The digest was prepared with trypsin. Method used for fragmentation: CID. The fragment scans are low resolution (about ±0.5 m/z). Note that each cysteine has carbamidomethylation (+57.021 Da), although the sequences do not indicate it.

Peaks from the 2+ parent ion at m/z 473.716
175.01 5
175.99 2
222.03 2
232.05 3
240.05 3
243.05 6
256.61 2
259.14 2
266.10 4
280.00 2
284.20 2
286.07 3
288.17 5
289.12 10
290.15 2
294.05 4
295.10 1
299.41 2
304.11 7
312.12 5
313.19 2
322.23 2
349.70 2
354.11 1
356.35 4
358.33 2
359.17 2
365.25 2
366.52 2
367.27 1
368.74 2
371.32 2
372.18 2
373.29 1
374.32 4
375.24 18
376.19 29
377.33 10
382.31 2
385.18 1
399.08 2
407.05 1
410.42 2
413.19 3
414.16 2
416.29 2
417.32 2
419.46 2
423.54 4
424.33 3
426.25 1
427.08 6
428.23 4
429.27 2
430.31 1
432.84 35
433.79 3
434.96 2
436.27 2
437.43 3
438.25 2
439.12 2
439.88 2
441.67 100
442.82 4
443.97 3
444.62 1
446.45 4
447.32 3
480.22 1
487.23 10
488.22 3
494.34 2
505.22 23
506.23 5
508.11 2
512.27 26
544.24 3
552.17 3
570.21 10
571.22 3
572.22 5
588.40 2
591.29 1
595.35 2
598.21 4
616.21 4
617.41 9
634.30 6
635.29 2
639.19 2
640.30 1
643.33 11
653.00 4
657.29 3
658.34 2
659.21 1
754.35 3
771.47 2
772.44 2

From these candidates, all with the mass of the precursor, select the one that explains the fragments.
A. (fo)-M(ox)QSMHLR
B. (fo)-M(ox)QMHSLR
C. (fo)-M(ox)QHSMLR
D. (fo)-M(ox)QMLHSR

Select B ((fo)-M(ox)QMHSLR).

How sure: 0.90
Fragment annotation: 286.07 b2-H2O | 288.17 y2 | 304.11 b2 | 375.24 y3 | 512.27 y4 | 572.22 b4 | 643.33 y5